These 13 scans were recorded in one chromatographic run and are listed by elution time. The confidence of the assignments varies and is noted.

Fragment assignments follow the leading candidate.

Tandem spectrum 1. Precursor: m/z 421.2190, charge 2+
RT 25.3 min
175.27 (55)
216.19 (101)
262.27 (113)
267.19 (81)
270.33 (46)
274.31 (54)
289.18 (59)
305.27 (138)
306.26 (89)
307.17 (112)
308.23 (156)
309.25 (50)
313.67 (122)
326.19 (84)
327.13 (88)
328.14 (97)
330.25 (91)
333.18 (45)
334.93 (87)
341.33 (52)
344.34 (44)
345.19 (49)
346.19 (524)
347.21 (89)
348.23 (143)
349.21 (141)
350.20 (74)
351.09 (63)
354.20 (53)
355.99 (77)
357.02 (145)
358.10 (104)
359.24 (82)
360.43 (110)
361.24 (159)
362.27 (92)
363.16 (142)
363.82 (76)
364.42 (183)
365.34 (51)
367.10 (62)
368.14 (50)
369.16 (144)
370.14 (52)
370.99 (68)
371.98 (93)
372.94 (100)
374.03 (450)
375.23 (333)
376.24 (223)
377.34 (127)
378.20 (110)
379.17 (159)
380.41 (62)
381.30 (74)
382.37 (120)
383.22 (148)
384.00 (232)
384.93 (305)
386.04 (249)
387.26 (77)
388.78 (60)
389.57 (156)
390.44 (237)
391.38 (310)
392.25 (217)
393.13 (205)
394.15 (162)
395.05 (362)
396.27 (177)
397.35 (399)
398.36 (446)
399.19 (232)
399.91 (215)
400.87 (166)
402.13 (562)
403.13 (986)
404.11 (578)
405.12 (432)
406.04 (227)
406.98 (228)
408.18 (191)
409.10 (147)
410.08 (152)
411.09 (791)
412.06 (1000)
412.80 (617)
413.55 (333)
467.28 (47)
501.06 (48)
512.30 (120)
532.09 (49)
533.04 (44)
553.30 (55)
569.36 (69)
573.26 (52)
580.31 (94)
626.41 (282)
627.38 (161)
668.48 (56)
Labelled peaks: no ion series assigned
Possible sequences: unknown

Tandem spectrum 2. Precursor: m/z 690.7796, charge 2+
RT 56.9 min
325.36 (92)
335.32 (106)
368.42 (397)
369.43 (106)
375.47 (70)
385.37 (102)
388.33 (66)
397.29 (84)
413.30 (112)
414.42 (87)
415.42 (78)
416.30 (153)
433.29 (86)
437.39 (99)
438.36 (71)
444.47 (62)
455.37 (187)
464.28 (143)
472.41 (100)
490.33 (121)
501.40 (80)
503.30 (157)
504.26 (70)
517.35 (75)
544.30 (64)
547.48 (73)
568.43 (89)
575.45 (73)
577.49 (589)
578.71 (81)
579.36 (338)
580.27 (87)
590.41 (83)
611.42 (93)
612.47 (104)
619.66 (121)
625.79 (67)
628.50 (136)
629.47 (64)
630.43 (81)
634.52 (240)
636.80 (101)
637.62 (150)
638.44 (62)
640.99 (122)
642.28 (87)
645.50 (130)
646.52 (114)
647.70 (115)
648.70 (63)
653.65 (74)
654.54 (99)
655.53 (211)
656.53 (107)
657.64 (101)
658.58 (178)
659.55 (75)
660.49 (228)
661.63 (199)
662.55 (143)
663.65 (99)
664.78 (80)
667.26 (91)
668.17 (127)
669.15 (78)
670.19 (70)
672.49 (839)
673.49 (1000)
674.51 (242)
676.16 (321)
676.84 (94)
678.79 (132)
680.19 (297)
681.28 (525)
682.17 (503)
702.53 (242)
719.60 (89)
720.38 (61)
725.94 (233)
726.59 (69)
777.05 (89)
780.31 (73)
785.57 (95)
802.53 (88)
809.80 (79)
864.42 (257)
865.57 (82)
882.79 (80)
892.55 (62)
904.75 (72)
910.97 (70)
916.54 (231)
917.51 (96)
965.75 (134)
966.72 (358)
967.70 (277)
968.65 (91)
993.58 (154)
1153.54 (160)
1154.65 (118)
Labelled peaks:
335.32 y2
388.33 b3
464.28 y3
517.35 b4
577.49 y8++
579.36 y4
580.27 y4 isotope
634.52 y9++
681.28 precursor-H2O++
802.53 b6
864.42 y6
865.57 y6 isotope
993.58 y7
1153.54 y8
1154.65 y8 isotope
Possible sequences: {"LNC(+57.02)ED(+57.02)IDEC(+57.02)R": 0.70}

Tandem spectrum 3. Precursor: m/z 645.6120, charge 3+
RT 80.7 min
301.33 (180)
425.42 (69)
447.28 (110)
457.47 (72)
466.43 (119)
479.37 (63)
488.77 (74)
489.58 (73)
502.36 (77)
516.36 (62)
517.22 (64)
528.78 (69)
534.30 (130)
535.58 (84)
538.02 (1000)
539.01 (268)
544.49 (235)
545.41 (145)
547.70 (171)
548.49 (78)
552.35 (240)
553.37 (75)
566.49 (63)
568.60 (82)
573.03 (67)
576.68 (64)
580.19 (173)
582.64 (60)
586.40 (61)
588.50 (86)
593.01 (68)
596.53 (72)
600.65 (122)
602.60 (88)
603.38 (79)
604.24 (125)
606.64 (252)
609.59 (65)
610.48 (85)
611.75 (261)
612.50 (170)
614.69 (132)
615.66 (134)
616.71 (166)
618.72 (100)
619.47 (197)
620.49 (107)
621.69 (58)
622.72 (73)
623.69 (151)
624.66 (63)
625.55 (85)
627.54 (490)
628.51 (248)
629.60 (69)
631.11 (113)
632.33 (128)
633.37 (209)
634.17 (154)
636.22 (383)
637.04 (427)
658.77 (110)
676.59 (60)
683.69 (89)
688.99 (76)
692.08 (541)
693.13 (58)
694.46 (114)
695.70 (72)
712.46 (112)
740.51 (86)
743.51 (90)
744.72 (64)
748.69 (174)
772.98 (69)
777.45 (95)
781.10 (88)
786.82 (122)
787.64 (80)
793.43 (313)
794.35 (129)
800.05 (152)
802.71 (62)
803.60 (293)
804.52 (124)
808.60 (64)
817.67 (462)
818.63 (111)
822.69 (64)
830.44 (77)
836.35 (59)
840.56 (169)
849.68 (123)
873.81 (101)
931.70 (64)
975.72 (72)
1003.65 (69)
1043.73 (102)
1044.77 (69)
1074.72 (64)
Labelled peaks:
301.33 y3
502.36 b8++
534.30 b5-H2O
552.35 b5
553.37 b5 isotope
566.49 b9++
612.50 y10++
692.08 y11++
694.46 b6-H2O
712.46 b6
817.67 b13++
830.44 y13++
840.56 b7
1003.65 b8
Possible sequences: {"TSSYLC(+57.02)QYQC(+57.02)VN(+0.98)EPGK": 0.85, "TSSYLC(+57.02)QYQ(+0.98)C(+57.02)VNEPGK": 0.05}
Species: Homo sapiens | Order taken from the database: T1-S3, Y4-L5, C10-E13, P14-K16

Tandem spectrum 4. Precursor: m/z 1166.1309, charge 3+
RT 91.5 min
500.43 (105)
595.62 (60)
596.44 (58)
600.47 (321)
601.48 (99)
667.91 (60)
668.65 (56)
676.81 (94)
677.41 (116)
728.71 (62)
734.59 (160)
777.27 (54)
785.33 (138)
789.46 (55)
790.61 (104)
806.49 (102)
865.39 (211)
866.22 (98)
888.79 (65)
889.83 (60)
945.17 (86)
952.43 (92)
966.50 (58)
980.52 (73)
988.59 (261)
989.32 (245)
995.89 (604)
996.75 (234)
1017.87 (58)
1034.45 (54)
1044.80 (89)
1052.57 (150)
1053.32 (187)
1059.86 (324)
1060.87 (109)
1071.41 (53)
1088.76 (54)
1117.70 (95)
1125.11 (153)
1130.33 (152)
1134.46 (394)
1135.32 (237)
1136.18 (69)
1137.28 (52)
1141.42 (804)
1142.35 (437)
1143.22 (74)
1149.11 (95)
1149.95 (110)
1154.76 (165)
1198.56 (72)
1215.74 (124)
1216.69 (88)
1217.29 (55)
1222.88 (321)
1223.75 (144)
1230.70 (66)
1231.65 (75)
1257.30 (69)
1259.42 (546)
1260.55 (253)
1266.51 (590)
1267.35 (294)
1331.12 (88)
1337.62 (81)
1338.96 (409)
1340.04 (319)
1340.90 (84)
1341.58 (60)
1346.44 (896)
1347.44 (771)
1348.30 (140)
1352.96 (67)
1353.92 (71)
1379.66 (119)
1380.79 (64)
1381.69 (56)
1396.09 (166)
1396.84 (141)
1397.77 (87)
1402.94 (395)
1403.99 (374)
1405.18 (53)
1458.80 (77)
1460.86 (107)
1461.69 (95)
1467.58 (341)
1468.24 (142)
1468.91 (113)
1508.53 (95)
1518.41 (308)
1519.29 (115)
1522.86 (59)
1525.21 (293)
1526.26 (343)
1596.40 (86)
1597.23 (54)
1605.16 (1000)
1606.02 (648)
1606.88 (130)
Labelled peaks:
600.47 y5
601.48 y5 isotope
676.81 y11++
734.59 y12++
785.33 y13++
945.17 y15++
980.52 b7
988.59 y16++
1052.57 y17++
1125.11 y18-H2O++
1134.46 y18++
1154.76 b17++
1215.74 y19++
1231.65 b19-H2O++
1259.42 y20++
1346.44 y21++
1402.94 y22++
1467.58 y12 or y23++
Possible sequences: {"C(+57.02)QC(+57.02)DELC(+71.04)SYYQSC(+57.02)C(+57.02)TDYTAEC(+57.02)KPQVTR": 0.90}
Species: Homo sapiens | Order taken from the database: C1-E5, T18-K22, P23-R27

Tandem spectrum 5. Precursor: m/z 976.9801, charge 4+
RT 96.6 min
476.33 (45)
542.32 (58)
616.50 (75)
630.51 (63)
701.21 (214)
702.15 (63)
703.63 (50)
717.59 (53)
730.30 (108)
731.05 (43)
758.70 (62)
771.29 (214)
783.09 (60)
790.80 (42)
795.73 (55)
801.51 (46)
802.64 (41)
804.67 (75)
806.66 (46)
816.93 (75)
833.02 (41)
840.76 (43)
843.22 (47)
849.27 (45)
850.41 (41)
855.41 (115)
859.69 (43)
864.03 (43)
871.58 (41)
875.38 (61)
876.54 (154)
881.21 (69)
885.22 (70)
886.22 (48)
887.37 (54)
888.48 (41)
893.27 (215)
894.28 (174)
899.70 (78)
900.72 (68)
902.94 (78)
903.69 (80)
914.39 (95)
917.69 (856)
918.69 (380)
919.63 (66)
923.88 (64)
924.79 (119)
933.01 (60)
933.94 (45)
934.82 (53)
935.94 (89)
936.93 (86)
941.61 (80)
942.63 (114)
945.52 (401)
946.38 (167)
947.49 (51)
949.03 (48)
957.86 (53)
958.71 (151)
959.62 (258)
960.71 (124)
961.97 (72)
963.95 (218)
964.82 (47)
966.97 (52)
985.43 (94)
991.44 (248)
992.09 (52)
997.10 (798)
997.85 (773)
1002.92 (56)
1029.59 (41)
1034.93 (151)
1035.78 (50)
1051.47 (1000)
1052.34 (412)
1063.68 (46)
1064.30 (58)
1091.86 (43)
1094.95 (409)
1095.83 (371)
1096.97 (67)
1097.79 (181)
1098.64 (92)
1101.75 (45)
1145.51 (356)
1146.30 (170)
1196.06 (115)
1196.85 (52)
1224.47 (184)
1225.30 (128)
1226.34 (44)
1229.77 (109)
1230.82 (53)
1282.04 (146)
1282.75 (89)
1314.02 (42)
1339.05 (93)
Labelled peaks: no ion series assigned
Possible sequences: no confident match

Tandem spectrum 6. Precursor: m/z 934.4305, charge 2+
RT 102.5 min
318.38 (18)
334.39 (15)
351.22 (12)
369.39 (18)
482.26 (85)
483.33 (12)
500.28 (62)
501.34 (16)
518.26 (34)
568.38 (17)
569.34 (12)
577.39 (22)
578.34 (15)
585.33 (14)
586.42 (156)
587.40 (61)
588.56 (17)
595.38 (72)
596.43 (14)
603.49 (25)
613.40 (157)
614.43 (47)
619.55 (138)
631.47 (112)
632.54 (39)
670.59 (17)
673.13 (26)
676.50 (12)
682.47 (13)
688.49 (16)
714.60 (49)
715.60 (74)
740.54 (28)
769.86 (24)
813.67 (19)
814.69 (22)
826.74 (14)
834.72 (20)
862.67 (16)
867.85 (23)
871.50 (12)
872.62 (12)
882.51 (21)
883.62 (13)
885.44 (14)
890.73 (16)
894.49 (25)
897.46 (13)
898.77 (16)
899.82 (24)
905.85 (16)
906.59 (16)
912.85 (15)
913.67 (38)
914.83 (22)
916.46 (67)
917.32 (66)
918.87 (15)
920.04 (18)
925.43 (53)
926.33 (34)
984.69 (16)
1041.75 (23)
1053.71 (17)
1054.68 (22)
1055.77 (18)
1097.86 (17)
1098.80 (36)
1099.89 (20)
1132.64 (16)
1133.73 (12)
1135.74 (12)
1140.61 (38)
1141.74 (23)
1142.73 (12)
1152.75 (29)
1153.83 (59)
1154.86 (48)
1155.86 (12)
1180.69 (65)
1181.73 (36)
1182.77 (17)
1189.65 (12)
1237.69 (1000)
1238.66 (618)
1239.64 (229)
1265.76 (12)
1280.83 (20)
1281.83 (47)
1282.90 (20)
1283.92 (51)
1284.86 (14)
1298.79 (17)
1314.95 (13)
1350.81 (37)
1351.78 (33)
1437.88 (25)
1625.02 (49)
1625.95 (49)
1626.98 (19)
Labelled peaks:
500.28 b5-H2O
501.34 b5-H2O isotope
518.26 b5
577.39 y4
613.40 b6-H2O
614.43 b6-H2O isotope
619.55 y9++
631.47 b6
632.54 b6 isotope
769.86 y12++
925.43 precursor-H2O++
1140.61 y8
1141.74 y8 isotope
1237.69 y9
1238.66 y9 isotope
1350.81 y10
1351.78 y10 isotope
Possible sequences: {"ISETSLPPD(+57.02)MYEC(+57.02)LR": 0.55, "ISETSLPPDM(+57.02)YEC(+57.02)LR": 0.10}

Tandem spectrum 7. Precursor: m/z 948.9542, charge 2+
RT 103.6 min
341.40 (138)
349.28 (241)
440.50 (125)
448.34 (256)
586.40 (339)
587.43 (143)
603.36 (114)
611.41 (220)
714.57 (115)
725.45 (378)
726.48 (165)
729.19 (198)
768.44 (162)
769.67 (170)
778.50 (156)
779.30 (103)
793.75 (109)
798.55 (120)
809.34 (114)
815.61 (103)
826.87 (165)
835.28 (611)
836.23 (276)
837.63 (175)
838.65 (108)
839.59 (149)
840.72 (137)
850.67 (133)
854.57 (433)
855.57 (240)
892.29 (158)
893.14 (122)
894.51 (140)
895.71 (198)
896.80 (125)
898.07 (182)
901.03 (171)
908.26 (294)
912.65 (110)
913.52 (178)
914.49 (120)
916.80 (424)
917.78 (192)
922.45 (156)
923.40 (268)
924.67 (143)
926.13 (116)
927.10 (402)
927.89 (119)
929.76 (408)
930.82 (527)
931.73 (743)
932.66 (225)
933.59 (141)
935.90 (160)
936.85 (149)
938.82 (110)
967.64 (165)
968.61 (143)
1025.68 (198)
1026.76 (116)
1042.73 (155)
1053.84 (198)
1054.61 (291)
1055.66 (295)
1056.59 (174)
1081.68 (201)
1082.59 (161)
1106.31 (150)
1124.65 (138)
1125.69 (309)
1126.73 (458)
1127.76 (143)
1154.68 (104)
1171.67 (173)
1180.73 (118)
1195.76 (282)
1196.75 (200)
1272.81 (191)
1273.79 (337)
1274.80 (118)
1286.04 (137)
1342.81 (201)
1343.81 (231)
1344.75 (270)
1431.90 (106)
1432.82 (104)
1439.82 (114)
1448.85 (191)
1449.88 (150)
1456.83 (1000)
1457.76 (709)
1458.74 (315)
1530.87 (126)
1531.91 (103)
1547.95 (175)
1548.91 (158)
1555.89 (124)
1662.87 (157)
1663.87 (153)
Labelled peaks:
341.40 b3
349.28 y3
440.50 b4
448.34 y4
611.41 y5
725.45 y6
726.48 y6 isotope
798.55 b7-NH3
815.61 b7
854.57 y7
855.57 y7 isotope
913.52 b8-NH3
914.49 b8-NH3 isotope
967.64 y8
1025.68 b9-H2O
1026.76 b9-H2O isotope
1082.59 y9
1154.68 b10-H2O
1343.81 y11
1457.76 y12
1458.74 y12 isotope
1530.87 b13-H2O
1531.91 b13-H2O isotope
Possible sequences: {"LNLVNM(+15.99)NN(+0.98)IENYVDSK": 0.45, "LNLVNM(+15.99)NNIEN(+0.98)YVDSK": 0.35, "LNLVN(+0.98)M(+15.99)NNIENYVDSK": 0.10, "LNLVNM(+15.99)N(+0.98)NIENYVDSK": 0.05}
Species: Homo sapiens

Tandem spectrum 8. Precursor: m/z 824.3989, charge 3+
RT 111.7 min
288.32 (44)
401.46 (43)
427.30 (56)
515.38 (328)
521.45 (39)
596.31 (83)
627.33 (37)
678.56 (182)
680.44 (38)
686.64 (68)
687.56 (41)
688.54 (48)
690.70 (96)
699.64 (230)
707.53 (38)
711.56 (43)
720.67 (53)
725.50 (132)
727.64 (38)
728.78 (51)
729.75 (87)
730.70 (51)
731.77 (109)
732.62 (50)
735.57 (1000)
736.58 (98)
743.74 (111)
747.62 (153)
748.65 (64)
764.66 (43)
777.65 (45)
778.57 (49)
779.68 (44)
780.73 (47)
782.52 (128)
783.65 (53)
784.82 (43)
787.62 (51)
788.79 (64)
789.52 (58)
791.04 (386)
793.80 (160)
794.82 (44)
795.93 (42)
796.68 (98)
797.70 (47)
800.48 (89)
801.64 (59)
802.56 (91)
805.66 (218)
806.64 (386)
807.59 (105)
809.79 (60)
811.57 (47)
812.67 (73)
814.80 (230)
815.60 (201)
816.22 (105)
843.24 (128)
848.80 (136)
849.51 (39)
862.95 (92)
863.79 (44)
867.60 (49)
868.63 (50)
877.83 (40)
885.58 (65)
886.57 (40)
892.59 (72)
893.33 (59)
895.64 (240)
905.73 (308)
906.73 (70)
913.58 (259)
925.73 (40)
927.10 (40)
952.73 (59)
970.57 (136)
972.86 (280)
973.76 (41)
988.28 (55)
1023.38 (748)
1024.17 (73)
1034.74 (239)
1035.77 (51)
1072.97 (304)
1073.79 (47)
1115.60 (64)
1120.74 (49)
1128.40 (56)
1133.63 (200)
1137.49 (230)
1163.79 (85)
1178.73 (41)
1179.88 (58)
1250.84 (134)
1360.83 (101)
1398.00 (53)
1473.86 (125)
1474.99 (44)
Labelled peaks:
427.30 b4
521.45 y4
731.77 b13-H2O++
743.74 y12++
747.62 y6
748.65 y6 isotope
791.04 y20+++
793.80 y13++
805.66 b14++
843.24 y14++
862.95 b15++
892.59 y15++
972.86 y16++
1023.38 y17++
1072.97 y18++
1137.49 y19++
Possible sequences: {"TPEVTC(+57.02)VVVDVSH(+57.02)EDPEVQFK": 0.25, "TPEVTC(+57.02)VVVD(+57.02)VSHEDPEVQFK": 0.25, "TPEVTC(+57.02)VVVDVSHE(+57.02)DPEVQFK": 0.15, "TPEVTC(+57.02)VVVDVSHED(+57.02)PEVQFK": 0.05}

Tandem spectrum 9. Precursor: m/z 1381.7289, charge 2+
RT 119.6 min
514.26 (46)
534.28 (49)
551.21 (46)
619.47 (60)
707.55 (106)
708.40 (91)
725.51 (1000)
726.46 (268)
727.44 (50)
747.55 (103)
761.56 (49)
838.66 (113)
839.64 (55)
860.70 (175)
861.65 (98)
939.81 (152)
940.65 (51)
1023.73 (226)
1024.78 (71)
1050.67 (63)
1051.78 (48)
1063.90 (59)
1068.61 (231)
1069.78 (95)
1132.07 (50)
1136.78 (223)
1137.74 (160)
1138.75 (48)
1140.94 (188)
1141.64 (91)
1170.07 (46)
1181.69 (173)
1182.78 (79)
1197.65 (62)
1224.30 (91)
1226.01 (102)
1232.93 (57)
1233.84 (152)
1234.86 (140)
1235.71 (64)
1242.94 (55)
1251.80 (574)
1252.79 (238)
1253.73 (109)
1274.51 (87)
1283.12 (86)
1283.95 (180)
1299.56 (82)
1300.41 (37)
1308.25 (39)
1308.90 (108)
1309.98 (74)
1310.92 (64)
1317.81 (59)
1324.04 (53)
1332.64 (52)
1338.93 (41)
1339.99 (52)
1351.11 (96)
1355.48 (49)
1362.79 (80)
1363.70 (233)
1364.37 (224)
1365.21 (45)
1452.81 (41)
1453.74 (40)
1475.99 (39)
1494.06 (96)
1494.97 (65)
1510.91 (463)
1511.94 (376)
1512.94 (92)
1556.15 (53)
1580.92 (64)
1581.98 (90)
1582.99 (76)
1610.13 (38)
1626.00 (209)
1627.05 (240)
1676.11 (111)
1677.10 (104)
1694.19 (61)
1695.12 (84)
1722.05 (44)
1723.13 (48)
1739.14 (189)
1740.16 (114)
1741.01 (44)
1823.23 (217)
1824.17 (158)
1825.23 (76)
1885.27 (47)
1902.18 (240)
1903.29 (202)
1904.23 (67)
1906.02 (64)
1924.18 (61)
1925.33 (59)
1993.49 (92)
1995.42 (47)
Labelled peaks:
619.47 b6
707.55 y6-H2O
725.51 y6
726.46 y6 isotope
747.55 b7
838.66 y7
839.64 y7 isotope
860.70 b8
861.65 b8 isotope
939.81 y8
940.65 y8 isotope
1023.73 b9
1024.78 b9 isotope
1050.67 y9-H2O
1051.78 y9-H2O isotope
1068.61 y9
1069.78 y9 isotope
1136.78 b10
1137.74 b10 isotope
1140.94 y19++
1181.69 y10
1182.78 y10 isotope
1232.93 y21++
1233.84 b11-H2O
1251.80 b11
1252.79 b11 isotope
1274.51 y22-H2O++
1338.93 b12
1452.81 b13
1453.74 b13 isotope
1510.91 y13
1511.94 y13 isotope
1580.92 b14
1626.00 y14
1627.05 y14 isotope
1676.11 b15-H2O
1677.10 b15-H2O isotope
1694.19 b15
1722.05 y15-NH3
1723.13 y15-NH3 isotope
1739.14 y15
1740.16 y15 isotope
1823.23 b16
1824.17 b16 isotope
1902.18 y16
1903.29 y16 isotope
1924.18 b17
1925.33 b17 isotope
Possible sequences: {"VPTAIHQLYLDSNKIETIPNGYFK selected as M+1": 0.40, "VPTAIHQLYLDSNKIETIPN(+0.98)GYFK": 0.30, "VPTAIHQLYLDSN(+0.98)KIETIPNGYFK": 0.15}
Species: Homo sapiens

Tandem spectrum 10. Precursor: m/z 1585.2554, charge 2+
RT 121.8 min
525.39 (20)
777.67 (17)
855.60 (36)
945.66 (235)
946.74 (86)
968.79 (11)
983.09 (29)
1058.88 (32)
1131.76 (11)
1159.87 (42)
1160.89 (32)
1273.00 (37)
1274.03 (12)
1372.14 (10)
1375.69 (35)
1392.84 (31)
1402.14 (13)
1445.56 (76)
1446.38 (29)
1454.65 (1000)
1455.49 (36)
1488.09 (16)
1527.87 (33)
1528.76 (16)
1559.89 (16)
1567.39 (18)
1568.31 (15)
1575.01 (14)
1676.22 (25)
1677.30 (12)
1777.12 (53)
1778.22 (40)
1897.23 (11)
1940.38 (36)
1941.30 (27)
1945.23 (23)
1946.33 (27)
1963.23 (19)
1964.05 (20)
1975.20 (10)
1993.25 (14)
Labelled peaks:
525.39 b5-H2O
777.67 y7
945.66 y9
946.74 y9 isotope
1058.88 y10
1159.87 y11
1160.89 y11 isotope
1273.00 y12
1274.03 y12 isotope
1375.69 b13-NH3
1392.84 b13
1445.56 y28-H2O++
1454.65 y28++
1488.09 y14
1527.87 y29++
1676.22 y16
1677.30 y16 isotope
1777.12 y17
1778.22 y17 isotope
1940.38 y18
1941.30 y18 isotope
Possible sequences: {"NFPPSQDASGDLYTTSSQLTLPATQC(+57.02)LAGK selected as M+1": 0.50, "NFPPSQ(+0.98)DASGDLYTTSSQLTLPATQC(+57.02)LAGK": 0.10, "N(+0.98)FPPSQDASGDLYTTSSQLTLPATQC(+57.02)LAGK": 0.10, "NFPPSQDASGDLYTTSSQ(+0.98)LTLPATQC(+57.02)LAGK": 0.05}

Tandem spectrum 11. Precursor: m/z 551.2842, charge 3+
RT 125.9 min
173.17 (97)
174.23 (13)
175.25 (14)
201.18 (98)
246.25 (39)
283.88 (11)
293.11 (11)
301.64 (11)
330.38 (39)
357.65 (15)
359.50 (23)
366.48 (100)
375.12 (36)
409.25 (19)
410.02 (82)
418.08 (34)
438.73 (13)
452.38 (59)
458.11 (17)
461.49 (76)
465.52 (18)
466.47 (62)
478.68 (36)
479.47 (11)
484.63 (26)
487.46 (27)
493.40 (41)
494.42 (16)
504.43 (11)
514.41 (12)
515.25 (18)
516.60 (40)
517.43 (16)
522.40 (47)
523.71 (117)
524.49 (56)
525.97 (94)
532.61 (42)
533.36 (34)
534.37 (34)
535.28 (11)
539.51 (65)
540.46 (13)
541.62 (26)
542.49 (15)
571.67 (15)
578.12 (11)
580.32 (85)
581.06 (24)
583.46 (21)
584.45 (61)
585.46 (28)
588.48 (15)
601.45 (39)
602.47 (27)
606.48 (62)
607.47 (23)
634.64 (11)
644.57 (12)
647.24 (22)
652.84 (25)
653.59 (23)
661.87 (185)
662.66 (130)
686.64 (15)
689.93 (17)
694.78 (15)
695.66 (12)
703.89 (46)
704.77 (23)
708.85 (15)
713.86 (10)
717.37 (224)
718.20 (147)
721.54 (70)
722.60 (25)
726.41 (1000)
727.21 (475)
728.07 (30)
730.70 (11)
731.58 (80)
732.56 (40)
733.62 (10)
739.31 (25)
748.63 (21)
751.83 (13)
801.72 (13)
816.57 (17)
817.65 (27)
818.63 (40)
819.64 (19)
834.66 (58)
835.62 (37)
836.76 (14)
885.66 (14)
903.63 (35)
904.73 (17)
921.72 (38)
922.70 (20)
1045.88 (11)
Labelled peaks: no ion series assigned
Possible sequences: unassigned

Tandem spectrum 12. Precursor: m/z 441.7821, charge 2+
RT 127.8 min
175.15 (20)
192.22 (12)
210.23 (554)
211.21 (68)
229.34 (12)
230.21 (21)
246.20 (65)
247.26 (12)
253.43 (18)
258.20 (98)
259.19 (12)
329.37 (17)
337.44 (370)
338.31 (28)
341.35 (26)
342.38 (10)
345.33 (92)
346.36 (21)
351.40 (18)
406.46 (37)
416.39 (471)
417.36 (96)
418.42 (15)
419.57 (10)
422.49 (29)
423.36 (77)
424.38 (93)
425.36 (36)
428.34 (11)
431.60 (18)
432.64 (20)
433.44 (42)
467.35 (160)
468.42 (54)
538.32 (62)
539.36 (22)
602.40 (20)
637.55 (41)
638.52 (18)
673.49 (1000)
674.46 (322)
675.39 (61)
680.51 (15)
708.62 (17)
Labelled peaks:
175.15 y1
211.21 b2
345.33 y3
416.39 y4
417.36 y4 isotope
467.35 b4
468.42 b4 isotope
538.32 b5
539.36 b5 isotope
Possible sequences: {"LPQKAAVR": 0.45, "LPKQQLR": 0.05}

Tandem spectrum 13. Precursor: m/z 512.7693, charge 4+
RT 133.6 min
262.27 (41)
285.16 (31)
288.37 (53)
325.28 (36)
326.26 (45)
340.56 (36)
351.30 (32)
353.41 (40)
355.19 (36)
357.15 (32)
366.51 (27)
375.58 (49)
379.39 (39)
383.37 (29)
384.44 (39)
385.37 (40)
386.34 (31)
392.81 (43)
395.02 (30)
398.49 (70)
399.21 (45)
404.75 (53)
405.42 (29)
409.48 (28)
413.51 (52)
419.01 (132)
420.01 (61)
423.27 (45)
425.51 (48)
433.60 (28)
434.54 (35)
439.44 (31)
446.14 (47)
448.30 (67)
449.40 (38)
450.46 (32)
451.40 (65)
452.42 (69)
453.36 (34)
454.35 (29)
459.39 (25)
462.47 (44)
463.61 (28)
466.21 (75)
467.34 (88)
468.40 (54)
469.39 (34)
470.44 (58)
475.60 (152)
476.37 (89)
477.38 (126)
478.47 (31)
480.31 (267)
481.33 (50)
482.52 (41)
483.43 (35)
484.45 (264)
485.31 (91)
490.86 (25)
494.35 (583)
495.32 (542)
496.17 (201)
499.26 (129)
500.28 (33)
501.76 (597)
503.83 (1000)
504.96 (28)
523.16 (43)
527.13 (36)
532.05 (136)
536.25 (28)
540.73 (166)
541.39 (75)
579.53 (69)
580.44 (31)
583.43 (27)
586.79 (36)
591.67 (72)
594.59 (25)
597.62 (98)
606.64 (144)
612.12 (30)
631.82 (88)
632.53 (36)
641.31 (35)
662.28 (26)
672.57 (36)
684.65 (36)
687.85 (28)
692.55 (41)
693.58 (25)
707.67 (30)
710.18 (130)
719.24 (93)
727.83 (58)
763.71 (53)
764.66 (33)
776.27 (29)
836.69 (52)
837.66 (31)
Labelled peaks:
419.01 b7++
423.27 y3
480.31 y4
481.33 y4 isotope
484.45 y9++ or b8++
532.05 b9-H2O++ or y10-H2O++
540.73 b9++ or y10++
606.64 y11++
631.82 b11-H2O++
Possible sequences: {"EHIVDLEMLTVSSIGTFR selected as M+1": 0.95}
Species: Homo sapiens | Order taken from the database: E1-E7, M8-I14, T16-R18

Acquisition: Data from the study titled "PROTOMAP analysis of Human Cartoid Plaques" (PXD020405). Sampled organism(s): Homo sapiens. 100 µg protein extract separated on 10% SDS-PAGE; each lane cut into 22 bands, in-gel trypsin digestion; label-free LC-MS/MS on LTQ or LTQ Orbitrap Velos. Conditions of this sample: material: carotid atherosclerotic plaque tissue; clinical group: carotid atherosclerosis; method: SDS-PAGE in-gel tryptic digest, label-free LC-MS/MS; fraction: gel band 9. The proteins underwent trypsin digestion. These are CID spectra. Fragment tolerance: 0.5 m/z.